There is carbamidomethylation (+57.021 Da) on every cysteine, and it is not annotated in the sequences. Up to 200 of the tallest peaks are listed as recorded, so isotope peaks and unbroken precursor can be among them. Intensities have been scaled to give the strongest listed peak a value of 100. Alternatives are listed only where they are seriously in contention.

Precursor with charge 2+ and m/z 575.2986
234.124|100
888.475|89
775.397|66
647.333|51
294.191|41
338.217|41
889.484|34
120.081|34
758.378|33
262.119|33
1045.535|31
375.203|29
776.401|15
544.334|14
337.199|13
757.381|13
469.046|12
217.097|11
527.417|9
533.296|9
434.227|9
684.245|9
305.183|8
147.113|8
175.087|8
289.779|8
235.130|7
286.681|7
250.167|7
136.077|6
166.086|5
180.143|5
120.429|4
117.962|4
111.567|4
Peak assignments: 147.113 (y1) | 305.183 (y3) | 434.227 (y4) | 533.296 (y5) | 647.333 (y6) | 775.397 (y7) | 888.475 (y8) | 262.119 (b2) | 375.203 (b3) | 757.381 (y7-18) | 234.124 (a2) | 120.081 (immonium F) | 235.130 (a2+i) | 776.401 (y7+i) | 889.484 (y8+i)
Possible identities:
1. NFLQNVEGTK - confident
Modified residues: none
Calculated monoisotopic mass: 1148.5826 Da
Mass error: +0.1 ppm
Matched intensity: 65%
Bonds covered: 7 of 9
Protein: Storkhead-box protein 1 (STOX1, Q6ZVD7)
Location: 961-970
Protein's organism: Homo sapiens
Precursor neutral mass: 1148.583 Da
Residues the ladder does not order: N1-F2, G8-T9

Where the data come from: The sample originates from Homo sapiens. Precursors were fragmented using HCD.